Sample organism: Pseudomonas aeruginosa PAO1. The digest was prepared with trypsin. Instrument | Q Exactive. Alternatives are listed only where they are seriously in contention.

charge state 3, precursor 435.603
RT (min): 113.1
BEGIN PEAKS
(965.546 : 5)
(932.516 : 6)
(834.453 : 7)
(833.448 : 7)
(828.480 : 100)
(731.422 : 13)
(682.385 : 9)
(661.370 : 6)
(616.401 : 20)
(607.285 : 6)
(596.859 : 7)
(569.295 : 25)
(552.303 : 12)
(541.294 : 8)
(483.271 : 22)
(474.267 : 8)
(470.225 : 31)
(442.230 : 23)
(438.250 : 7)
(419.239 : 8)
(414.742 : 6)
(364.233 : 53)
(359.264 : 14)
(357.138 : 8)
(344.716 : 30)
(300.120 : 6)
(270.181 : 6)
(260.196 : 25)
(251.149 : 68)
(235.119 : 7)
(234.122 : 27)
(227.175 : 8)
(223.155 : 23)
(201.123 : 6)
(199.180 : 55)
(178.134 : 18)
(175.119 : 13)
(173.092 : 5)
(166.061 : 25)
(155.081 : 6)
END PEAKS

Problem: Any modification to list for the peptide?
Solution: None.

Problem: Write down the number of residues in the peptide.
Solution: Residue count: 12.

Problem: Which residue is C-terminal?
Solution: Lysine [K].

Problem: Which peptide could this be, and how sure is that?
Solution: ILLHPDSGLVLK, secure, 99%

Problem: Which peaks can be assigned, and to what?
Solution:
| m/z | ion |
|---|---|
| 828.480 | y8 |
| 199.180 | a2 |
| 364.233 | internal LLH |
| 470.225 | internal PDSGL |
| 569.295 | internal PDSGLV |
| 260.196 | y2 |
| 483.271 | y9(2+) |
| 616.401 | y6 |
| 359.264 | y3 |
| 731.422 | y7 |
| 227.175 | b2 |
| 357.138 | internal PDSG |
| 474.267 | y9-H2O(2+) |
| 833.448 | b8 |
| 300.120 | internal PDS |
| 270.181 | internal GLV |
| 414.742 | y8(2+) |
| 965.546 | y9 |

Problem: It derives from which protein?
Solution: Methyl-accepting chemotaxis protein PctC (pctC, Q9HW93), residues 206 to 217.